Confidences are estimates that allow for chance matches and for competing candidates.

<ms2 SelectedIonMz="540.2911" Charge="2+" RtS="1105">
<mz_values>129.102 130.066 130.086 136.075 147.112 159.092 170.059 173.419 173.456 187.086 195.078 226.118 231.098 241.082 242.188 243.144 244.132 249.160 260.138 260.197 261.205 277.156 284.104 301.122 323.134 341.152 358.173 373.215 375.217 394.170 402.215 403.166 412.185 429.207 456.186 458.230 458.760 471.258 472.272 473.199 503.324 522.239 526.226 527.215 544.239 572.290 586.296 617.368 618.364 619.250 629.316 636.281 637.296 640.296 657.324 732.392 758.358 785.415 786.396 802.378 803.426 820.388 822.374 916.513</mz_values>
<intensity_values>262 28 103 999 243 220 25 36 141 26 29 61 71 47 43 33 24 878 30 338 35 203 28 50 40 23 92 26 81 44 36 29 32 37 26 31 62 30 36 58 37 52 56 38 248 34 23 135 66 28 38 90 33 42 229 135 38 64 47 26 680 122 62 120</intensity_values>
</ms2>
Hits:
- YLADNKDIK (secure)
Mass error: +1.6 ppm
Matched intensity: 69%
Backbone bonds with an ion: 8 of 8
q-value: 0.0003
Protein: DUF1858 domain-containing protein (HMPREF0397_1696, D5RER1)
Residues: 103-111
Measured neutral mass: 1078.568 Da
Stretches of unproven order: none
Fragment annotation: 129.10 y1-18, 130.09 y1-17, 136.08 Y immonium, 147.11 y1, 242.19 y2-18, 243.14 internal-NK, 244.13 internal-KD, 249.16 a2, 260.20 y2, 277.16 b2, 358.17 internal-DNK, 375.22 y3, 402.22 y7^2+, 429.21 internal-ADNK, 458.23 b8-18^2+, 458.76 y8^2+, 471.26 internal-NKDI, 473.20 internal-DNKD, 503.32 y4, 617.37 y5, 732.39 y6, 785.42 y7-18, 786.40 y7-17, 802.38 b7-18, 803.43 y7, 820.39 b7, 916.51 y8

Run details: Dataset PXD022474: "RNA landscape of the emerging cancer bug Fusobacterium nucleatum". Derived from Fusobacterium nucleatum subsp. nucleatum ATCC 23726. Sample details: strain: ATCC 23726. Enzyme used for proteolysis: trypsin. The mass spectrometer used was Orbitrap Fusion, with HCD as the fragmentation method.